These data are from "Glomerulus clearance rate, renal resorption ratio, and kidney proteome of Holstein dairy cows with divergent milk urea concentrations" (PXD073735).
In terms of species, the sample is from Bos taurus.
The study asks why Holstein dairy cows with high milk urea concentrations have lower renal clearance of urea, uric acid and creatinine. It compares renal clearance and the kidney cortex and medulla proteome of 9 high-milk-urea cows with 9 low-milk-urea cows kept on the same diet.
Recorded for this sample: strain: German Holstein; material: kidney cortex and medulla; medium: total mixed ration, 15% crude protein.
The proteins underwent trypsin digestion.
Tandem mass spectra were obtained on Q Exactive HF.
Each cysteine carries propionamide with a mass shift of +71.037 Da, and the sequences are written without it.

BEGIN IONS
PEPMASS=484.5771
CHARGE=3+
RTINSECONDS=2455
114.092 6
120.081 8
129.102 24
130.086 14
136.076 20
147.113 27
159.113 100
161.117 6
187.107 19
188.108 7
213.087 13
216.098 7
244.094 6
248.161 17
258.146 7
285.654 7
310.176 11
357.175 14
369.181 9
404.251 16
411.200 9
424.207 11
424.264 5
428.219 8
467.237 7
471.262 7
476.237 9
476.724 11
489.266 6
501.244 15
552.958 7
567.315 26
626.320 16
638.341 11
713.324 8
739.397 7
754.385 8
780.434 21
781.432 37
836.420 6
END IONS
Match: KEGWPDTAYGVTK (99%)
Molecular formula: C66H98N16O21
Precursor mass error: +0.2 ppm
Matched intensity: 37%
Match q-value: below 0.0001
Protein match: Carbonyl reductase [NADPH] 1 (CBR1, Q3SZD7)
Position in protein: 186-198
Protein's organism: Bos taurus
Neutral mass: 1450.709 Da
Order not fixed by the main ion series: K1-E2, G3-W4, P5-D6, G10-V11
Fragment matches:
129.10,y1-H2O
130.09,y1-NH3
136.08,imm. Y
147.11,y1
248.16,y2
258.15,b2
404.25,y4
467.24,y9-H2O^2
476.24,y9^2
501.24,b4
567.32,y5
638.34,y6
713.32,b6
739.40,y7
836.42,y8-H2O